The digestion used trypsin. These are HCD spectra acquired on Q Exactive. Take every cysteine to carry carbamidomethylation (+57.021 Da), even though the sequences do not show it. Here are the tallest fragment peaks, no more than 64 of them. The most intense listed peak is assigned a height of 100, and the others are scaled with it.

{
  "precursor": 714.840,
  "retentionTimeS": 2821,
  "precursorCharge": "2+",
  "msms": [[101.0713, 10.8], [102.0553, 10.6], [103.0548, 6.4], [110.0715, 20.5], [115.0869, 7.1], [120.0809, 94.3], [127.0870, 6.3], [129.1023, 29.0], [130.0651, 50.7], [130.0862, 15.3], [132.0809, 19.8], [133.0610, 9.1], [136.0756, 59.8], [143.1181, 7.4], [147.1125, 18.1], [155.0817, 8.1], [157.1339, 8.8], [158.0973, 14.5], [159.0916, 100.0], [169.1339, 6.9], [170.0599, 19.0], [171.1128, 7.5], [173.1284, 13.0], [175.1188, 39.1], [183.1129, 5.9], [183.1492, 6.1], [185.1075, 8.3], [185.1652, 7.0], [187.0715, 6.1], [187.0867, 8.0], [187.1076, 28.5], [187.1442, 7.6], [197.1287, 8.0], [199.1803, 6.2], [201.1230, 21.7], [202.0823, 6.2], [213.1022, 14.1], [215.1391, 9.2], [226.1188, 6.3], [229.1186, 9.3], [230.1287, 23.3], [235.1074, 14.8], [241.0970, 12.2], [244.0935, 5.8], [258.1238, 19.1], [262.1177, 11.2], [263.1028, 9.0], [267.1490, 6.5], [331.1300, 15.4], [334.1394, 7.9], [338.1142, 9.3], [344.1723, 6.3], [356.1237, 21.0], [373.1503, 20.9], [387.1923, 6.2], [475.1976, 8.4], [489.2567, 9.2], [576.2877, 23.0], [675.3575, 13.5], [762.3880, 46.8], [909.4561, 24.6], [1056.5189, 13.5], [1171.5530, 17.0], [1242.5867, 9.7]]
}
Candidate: WADFFSVSGAWR
Est. probability: 99%
PTMs: none; Molecular formula: C69H89N17O17; Share of listed intensity explained: 48%; Bond coverage: 9 of 11; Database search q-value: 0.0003; Precursor neutral mass: 1427.665 Da
Fragment annotation: 159.09 is W immonium; 120.08 is F immonium; 762.39 is y7+; 175.12 is y1+; 187.11 is int(SV); 909.46 is y8+; 230.13 is a2+; 576.29 is y5+; 373.15 is b3+; 258.12 is b2+; 1171.55 is y10+; 235.11 is int(FS); 675.36 is y6+; 1056.52 is y9+; 1242.59 is y11+; 489.26 is y4+; 263.10 is int(DF); 334.14 is int(ADF); 344.17 is y2-NH3+; 187.07 is int(AD)